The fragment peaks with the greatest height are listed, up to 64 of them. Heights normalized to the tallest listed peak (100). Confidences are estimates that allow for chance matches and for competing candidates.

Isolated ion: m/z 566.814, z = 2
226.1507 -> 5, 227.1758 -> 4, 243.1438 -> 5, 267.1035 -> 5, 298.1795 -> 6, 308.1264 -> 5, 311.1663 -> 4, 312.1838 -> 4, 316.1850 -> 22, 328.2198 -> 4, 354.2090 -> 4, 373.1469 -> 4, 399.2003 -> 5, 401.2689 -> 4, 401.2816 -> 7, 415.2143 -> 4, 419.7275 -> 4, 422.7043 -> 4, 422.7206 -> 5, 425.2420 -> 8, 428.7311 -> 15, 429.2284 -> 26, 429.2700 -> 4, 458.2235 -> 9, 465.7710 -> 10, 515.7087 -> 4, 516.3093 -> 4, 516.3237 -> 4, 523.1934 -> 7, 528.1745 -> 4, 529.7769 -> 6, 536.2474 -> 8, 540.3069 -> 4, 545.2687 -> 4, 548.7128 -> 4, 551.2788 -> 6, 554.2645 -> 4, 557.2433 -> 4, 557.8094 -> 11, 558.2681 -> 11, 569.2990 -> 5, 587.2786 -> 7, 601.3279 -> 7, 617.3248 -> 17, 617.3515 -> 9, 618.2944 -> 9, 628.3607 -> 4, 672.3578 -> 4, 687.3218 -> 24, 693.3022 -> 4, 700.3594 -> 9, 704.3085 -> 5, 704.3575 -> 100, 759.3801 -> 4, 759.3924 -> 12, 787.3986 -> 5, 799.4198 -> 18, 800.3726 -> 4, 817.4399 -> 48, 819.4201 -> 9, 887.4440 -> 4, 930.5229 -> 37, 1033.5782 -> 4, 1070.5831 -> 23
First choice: TTLLSEQNKV
Est. probability: 99%
PTMs: none
Intensity explained: 42%
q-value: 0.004
From protein: Large ribosomal subunit protein uL23 (rplW, B8H4D6)
Residues: 20-29
Species: Caulobacter vibrioides
Observed mass: 1131.613 Da
Specificity: one end was not made by the enzyme
Order not shown by the fragments: E6-N8, K9-V10
Fragment matches: y(5)+ (617.3248), y(6)+ (704.3575), y(7)+ (817.4399), y(8)+ (930.5229), b(3)+ (316.1850), b(4)+ (429.2700), b(8)+ (887.4440), precursor-H2O++ (557.8094), LL internal (227.1758), NK internal (243.1438), TLL internal (328.2198), LSEQ internal (458.2235)

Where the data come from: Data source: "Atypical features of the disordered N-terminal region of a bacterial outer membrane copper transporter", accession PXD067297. Origin (species): Caulobacter vibrioides NA1000. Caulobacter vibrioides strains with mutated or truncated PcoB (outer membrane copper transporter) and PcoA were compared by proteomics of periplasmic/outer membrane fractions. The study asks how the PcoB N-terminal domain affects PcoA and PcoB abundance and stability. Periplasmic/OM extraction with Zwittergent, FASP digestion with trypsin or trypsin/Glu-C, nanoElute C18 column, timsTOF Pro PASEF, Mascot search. Recorded for this sample: strain: NA1000; medium: PYE. Digestion was done with trypsin. The mass spectrometer was timsTOF Pro.